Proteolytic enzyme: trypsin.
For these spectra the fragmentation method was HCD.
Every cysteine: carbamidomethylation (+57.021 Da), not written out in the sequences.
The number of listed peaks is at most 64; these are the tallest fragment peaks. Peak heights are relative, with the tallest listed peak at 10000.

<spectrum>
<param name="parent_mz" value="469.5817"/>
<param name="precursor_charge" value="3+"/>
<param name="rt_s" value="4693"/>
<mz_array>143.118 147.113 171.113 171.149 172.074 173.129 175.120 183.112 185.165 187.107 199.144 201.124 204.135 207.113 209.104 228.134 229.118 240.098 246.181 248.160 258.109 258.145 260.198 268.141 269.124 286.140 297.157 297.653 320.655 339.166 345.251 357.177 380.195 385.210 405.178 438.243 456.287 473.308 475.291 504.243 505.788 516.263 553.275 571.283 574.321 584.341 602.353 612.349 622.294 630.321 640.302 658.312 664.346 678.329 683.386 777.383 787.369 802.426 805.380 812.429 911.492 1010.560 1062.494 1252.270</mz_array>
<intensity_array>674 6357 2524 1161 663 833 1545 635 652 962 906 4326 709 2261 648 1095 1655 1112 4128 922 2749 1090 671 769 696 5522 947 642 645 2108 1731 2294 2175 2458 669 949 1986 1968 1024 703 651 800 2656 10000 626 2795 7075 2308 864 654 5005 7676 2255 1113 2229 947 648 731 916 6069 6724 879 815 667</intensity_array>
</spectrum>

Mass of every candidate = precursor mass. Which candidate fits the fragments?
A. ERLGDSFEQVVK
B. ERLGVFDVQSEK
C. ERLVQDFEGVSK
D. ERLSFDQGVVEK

A
Series b and y, matched ions: 11 for A, 1 for B, 1 for C and 1 for D.

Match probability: 99%
Marked peaks: y1 at 147.11; internal-VV-CO at 171.15; y3(2+) at 173.13; internal-VV at 199.14; internal-QV at 228.13; internal-EQ-H2O at 240.10; y2 at 246.18; internal-EQ at 258.11; b2-H2O at 268.14; b2-NH3 at 269.12; b5(2+) at 286.14; b6-H2O(2+) at 320.66; internal-EQV-H2O at 339.17; y3 at 345.25; internal-EQV at 357.18; internal-FEQ at 405.18; b4-H2O at 438.24; y4-NH3 at 456.29; y4 at 473.31; internal-FEQV at 504.24; b5-H2O at 553.28; b5 at 571.28; y5-H2O at 584.34; y5 at 602.35; b11-NH3(2+) at 622.29; a6 at 630.32; b6-H2O at 640.30; b6 at 658.31; a7 at 777.38; b7-H2O at 787.37; b7 at 805.38; b9 at 1062.49
Likely co-fragmented peptide: LGDIVVEAHNITK, charge 3, m/z 470.26; its peaks: b2 at 171.11; y2 at 248.16; y5 at 612.35; y6 at 683.39; y7 at 812.43; y8 at 911.49; y9 at 1010.56